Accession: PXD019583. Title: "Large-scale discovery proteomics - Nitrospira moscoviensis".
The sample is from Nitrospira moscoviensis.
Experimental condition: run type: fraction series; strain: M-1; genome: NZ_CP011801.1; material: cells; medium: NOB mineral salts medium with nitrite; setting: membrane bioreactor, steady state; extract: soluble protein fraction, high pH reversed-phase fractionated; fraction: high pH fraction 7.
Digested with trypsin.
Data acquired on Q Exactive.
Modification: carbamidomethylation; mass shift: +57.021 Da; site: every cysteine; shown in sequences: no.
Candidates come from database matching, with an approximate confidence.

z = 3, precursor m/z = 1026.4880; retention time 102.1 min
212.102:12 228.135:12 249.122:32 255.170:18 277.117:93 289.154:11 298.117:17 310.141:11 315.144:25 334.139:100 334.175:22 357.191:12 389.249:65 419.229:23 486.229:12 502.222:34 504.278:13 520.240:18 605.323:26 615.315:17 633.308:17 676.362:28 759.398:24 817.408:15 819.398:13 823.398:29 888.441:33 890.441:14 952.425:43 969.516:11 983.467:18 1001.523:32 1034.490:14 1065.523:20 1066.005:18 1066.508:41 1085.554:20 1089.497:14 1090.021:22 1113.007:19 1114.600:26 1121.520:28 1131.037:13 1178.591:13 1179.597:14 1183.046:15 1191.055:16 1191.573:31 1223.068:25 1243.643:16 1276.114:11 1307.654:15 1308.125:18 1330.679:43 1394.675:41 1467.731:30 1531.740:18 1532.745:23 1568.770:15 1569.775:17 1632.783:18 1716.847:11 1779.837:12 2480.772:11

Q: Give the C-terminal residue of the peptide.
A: Arginine, written R.

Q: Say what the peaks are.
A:
389.249 → y3 +TLR
504.278 → y4 +D
605.323 → y5 +T
676.362 → y6 +A
823.398 → y7 +M(+15.99)
952.425 → y8 +E
1065.523 → y9 +I
1178.591 → y10 +L
1307.654 → y11 +E
1394.675 → y12 +S
1531.740 → y13 +H
1632.783 → y14 +T
1779.837 → y15 +F
890.441 → y15^2
1066.005 → y18^2 +TSY
1223.068 → y20^2 +WQ
1308.125 → y22^2 +GL
334.175 → b3 +SVF
520.240 → b5 +EG
819.398 → b7 +LW
759.398 → y7-CH4SO
888.441 → y8-CH4SO
1001.523 → y9-CH4SO
1243.643 → y11-CH4SO
1330.679 → y12-CH4SO
1121.520 → y19-NH3^2
502.222 → b5-H2O
615.315 → b6-H2O
334.139 → internal-FEG
357.191 → internal-GLW
1066.508 → y18^2 13C
1179.597 → y10 13C
1532.745 → y13 13C

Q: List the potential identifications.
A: SVFEGLWQTSYFTHSELIEM(+15.99)ATDTLR - secure, 99%

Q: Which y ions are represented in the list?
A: y3, y4, y5, y6, y7, y8, y9, y10, y11, y12, y13, y14, y15, y18, y20 and y22.